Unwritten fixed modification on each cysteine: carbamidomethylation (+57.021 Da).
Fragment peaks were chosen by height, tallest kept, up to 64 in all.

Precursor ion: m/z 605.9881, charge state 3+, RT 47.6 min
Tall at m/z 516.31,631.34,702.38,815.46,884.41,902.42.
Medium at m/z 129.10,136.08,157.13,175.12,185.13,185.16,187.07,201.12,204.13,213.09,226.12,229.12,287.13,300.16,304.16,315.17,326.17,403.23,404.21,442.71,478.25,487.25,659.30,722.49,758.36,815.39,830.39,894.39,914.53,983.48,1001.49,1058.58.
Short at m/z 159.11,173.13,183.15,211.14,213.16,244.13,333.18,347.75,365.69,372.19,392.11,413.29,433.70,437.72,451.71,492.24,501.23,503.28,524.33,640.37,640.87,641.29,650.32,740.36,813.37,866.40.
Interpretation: AN[Deamidated]GKEGTVGSVIADLVER
Probability correct: 98%
Next best: none found
Modified residues: deamidation on N2 | Elemental formula: C76H130N22O29 | Backbone bonds with an ion: 14 of 17 | Precursor neutral mass: 1814.942 Da
Peak labels: {"157.13": "internal IA-CO", "173.13": "internal TV-CO", "175.12": "y1", "185.13": "internal IA", "185.16": "internal VI-CO", "187.07": "b2", "201.12": "internal TV", "213.16": "internal VI", "226.12": "internal VGS-H2O", "229.12": "internal DL", "244.13": "internal VGS", "287.13": "y2-NH3", "300.16": "internal IAD", "304.16": "y2", "315.17": "internal GKE", "372.19": "b4", "403.23": "y3", "442.71": "b10-H2O^2", "451.71": "b10^2", "492.24": "b11-H2O^2", "501.23": "b5", "516.31": "y4", "631.34": "y5", "641.29": "b7-H2O", "659.30": "b7", "702.38": "y6", "740.36": "b8-H2O", "758.36": "b8", "815.39": "b9", "815.46": "y7", "884.41": "b10-H2O", "902.42": "b10", "914.53": "y8", "983.48": "b11-H2O", "1001.49": "b11", "1058.58": "y10"}

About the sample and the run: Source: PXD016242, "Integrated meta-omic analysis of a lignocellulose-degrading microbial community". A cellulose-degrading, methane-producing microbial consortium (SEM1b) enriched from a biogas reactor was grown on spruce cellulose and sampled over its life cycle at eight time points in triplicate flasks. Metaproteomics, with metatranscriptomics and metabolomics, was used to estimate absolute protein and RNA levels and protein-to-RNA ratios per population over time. Experimental condition: organism: SEM1b microbial consortium (Ruminiclostridium thermocellum, Coprothermobacter proteolyticus, Methanothermobacter thermautotrophicus and others); material: cells from culture; medium: spruce cellulose medium; time: 23 h. The protease here was trypsin. Run on Q Exactive, fragmented with HCD.